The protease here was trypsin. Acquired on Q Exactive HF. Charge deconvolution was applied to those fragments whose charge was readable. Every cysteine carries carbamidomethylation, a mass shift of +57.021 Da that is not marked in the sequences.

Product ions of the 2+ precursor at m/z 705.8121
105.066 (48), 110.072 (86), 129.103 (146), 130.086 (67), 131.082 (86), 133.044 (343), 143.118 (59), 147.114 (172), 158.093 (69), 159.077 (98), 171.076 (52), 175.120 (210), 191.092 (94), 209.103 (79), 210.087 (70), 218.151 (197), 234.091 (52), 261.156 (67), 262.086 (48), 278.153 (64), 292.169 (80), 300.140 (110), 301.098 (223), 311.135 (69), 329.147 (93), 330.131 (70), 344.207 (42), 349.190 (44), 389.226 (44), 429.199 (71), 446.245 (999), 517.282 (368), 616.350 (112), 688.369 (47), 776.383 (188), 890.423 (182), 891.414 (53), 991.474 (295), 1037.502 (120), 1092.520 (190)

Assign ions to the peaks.
mz,ion
147.114,y1 +K
218.151,y2 +A
349.190,y3 +M
446.245,y4 +P
517.282,y5 +A
616.350,y6 +V
776.383,y7 +C
890.423,y8 +N
991.474,y9 +T
1092.520,y10 +T
159.077,b2 +AS
129.103,y1-18
130.086,y1-17
301.098,b3-18
131.082,a2
234.091,int CT-28
262.086,int CT
300.140,int APM
133.044,imm(C(cam))

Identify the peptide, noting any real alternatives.
ASCTTNCVAPMAK - firm